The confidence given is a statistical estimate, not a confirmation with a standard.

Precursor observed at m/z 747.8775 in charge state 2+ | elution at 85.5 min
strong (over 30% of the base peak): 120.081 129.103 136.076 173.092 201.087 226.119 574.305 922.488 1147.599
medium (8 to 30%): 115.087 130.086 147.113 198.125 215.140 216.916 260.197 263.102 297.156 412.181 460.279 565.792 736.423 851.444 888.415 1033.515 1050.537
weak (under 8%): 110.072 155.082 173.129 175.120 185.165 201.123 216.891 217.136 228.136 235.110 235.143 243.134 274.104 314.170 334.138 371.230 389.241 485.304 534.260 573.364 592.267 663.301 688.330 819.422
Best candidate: AEFPQADYLAELK [0.99]
Elemental formula: C69H103N15O22
Calculated mass: 1493.7402 Da
Precursor mass error: +0.2 ppm
Share of listed intensity explained: 83%
Bond coverage: 11 of 12
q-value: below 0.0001
Species: Streptococcus mutans
Peak labels: 147.11 -> y1, 260.20 -> y2, 389.24 -> y3, 460.28 -> y4, 573.36 -> y5, 736.42 -> y6, 851.44 -> y7, 922.49 -> y8, 1050.54 -> y9, 1147.60 -> y10, 574.31 -> y10(2+), 201.09 -> b2, 129.10 -> y1-H2O, 130.09 -> y1-NH3, 371.23 -> y3-H2O, 1033.52 -> y9-NH3, 565.79 -> y10-NH3(2+), 173.09 -> a2, 198.13 -> int. PQ-CO, 215.14 -> int. EL-CO, 226.12 -> int. PQ, 243.13 -> int. EL, 297.16 -> int. PQA, 314.17 -> int. LAE, 412.18 -> int. PQAD, 688.33 -> int. PQADYL, 120.08 -> immonium F, 136.08 -> immonium Y

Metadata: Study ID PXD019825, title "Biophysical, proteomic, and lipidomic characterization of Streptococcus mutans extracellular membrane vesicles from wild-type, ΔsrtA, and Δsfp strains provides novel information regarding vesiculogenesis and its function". Taxon: Streptococcus mutans serotype C. Streptococcus mutans wild type and deletion mutants of sortase A and the 4'-phosphopantetheinyl transferase Sfp were compared. These runs are the proteomes of cytoplasmic membrane preparations from each strain. The design tests how the gene deletions change the membrane proteome. Sample conditions: material: cytoplasmic membrane; medium: Terleckyj defined medium; genotype: srtA deletion. Enzymatic digestion was performed using trypsin. The measurements were made on Q Exactive HF.